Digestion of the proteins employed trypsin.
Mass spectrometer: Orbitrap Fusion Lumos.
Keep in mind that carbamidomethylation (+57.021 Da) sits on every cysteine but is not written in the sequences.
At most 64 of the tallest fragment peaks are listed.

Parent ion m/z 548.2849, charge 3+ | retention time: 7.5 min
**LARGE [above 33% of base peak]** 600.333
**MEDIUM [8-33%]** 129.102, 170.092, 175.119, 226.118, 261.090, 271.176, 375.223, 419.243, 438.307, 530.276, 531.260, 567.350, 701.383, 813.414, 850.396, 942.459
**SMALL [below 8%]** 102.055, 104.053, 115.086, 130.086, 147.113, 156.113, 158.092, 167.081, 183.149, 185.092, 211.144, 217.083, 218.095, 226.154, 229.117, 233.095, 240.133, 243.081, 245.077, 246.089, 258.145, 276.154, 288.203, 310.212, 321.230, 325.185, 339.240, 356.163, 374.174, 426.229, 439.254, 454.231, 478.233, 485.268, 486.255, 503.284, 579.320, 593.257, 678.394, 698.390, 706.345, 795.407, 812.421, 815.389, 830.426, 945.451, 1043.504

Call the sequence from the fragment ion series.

For the precursor at m/z 548.2849 in charge state 3+, the neutral mass is 1641.833 Da.

y ions in order from the C-terminus, measured from water plus a proton (19.018):
y1 147.113: +128.095 = K
y2 276.154: +129.041 = E
y3 375.223: +99.069 = V
y4 503.284: +128.061 = Q
y5 600.333: +97.049 = P
y6 701.383: +101.050 = T
y7 830.426: +129.043 = E
y8 945.451: +115.025 = D
How far from the last y ion to MH+? 697.39 = unidentified residues

The b ions, taken from the N-terminus, build up from a proton (1.007):
b2 226.154: +225.147 = a gap that could be K + P
b3 339.240: +113.086 = L/I
b4 438.307: +99.067 = V
b5 567.350: +129.043 = E
b6 698.390: +131.040 = M
b7 813.414: +115.024 = D
b8 942.459: +129.045 = E
b9 1043.504: +101.045 = T

Reading, N- to C-terminus: (225.147 Da)LVEMDETPQVEK (unresolved stretches are given as masses). L = Leu or Ile.

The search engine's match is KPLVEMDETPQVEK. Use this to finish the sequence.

- KP: calculated 225.148, observed 225.147
Peptide mass: 1641.828 Da (calculated).

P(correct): 99%
Peaks accounted for:
147.113 y1
276.154 y2
375.223 y3
503.284 y4
600.333 y5
701.383 y6
830.426 y7
945.451 y8
226.154 b2
339.240 b3
438.307 b4
567.350 b5
698.390 b6
813.414 b7
942.459 b8
1043.504 b9
129.102 y1-H2O
130.086 y1-NH3
258.145 y2-H2O
485.268 y4-H2O
486.255 y4-NH3
812.421 y7-H2O
321.230 b3-H2O
211.144 b4-NH3^2+
795.407 b7-H2O
217.083 int DE-CO
226.118 int PQ
229.117 int VE
233.095 int EM-CO
243.081 int EM-H2O
245.077 int DE
261.090 int EM
310.212 int PLV
325.185 int PQV
439.254 int PLVE
454.231 int PQVE
102.055 Imm-E
104.053 Imm-M